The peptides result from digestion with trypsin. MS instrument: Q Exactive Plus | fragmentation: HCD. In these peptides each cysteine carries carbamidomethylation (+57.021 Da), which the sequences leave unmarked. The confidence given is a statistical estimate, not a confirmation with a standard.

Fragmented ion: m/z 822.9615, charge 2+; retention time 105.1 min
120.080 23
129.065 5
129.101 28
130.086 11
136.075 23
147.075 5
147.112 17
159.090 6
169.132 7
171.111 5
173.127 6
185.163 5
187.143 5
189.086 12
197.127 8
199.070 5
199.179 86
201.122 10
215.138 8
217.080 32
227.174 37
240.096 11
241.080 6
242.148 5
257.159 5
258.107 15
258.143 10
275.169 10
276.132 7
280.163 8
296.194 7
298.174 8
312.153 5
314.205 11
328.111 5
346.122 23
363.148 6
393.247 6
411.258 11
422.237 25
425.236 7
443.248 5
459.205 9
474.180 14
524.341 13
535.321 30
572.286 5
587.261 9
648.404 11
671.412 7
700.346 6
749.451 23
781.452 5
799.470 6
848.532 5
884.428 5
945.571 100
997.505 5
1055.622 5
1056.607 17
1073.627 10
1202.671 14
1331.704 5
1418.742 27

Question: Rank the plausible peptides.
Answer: LISEEQPVTILFQK
Estimated confidence: 99%

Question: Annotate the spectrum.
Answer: 120.08 (F immonium), 129.10 (y1-H2O), 130.09 (y1-NH3), 147.11 (y1), 169.13 (internal PV-CO), 173.13 (internal IS-CO), 187.14 (internal TI-CO), 189.09 (internal SE-CO), 197.13 (internal PV), 199.07 (internal SE-H2O), 199.18 (a2), 201.12 (internal IS), 215.14 (internal TI), 217.08 (internal SE), 227.17 (b2), 240.10 (internal EQ-H2O), 257.16 (y2-H2O), 258.11 (internal EQ), 258.14 (y2-NH3), 275.17 (y2), 276.13 (internal FQ), 280.16 (internal PVT-H2O), 296.19 (b3-H2O), 298.17 (internal PVT), 314.21 (b3), 328.11 (internal SEE-H2O), 346.12 (internal SEE), 411.26 (internal PVTI), 422.24 (y3), 425.24 (b4-H2O), 443.25 (b4), 459.21 (internal ISEE), 474.18 (internal SEEQ), 524.34 (internal PVTIL), 535.32 (y4), 572.29 (b5), 648.40 (y5), 671.41 (internal PVTILF), 700.35 (b6), 749.45 (y6), 945.57 (y8), 997.51 (b9), 1055.62 (y9-H2O), 1056.61 (y9-NH3), 1073.63 (y9), 1202.67 (y10), 1331.70 (y11), 1418.74 (y12)

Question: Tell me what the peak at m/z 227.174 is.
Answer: At m/z 227.174: b2, corresponding to the first 2 residues (LI), charge 1+.

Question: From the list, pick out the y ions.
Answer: y1, y2, y3, y4, y5, y6, y8, y9, y10, y11 and y12.